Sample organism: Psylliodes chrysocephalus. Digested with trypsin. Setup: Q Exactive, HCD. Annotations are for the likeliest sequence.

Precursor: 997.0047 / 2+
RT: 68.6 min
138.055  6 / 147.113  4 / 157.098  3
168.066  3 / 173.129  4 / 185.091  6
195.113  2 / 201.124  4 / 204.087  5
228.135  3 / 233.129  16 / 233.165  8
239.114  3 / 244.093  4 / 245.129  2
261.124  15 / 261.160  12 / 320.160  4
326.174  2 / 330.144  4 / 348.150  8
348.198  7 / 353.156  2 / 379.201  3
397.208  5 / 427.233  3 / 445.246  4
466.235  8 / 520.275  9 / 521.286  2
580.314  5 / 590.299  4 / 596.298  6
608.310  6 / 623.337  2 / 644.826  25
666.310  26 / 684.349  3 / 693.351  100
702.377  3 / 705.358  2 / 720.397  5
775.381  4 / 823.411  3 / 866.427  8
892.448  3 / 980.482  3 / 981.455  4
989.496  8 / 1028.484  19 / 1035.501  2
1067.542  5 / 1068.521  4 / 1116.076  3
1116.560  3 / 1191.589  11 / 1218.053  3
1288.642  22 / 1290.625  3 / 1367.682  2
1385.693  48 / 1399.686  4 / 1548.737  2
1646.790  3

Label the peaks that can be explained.
693.351 (y13^2+); 1385.693 (y13); 666.310 (y6); 644.826 (y12^2+); 1288.642 (y12); 233.129 (internal PY-CO); 261.124 (internal PY); 261.160 (b2); 1191.589 (y11); 520.275 (internal PPPID); 866.427 (y8); 233.165 (a2); 185.091 (internal SP); 596.298 (y11^2+); 608.310 (b5); 397.208 (y3); 580.314 (a5); 981.455 (y9); 147.113 (y1); 201.124 (internal LS); 445.246 (b4); 173.129 (internal LS-CO); 590.299 (b5-H2O); 379.201 (y3-H2O); 823.411 (y15^2+); 684.349 (y13-H2O^2+); 157.098 (internal SP-CO); 427.233 (b4-H2O); 326.174 (internal PID); 1367.682 (y13-H2O); 705.358 (b6); 195.113 (internal PP); 623.337 (internal PPIDSL)

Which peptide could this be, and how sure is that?
1) FLSPYPPPIDSLPGDYSK - 0.99

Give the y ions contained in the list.
y1, y3, y6, y8, y9, y11, y12, y13 and y15.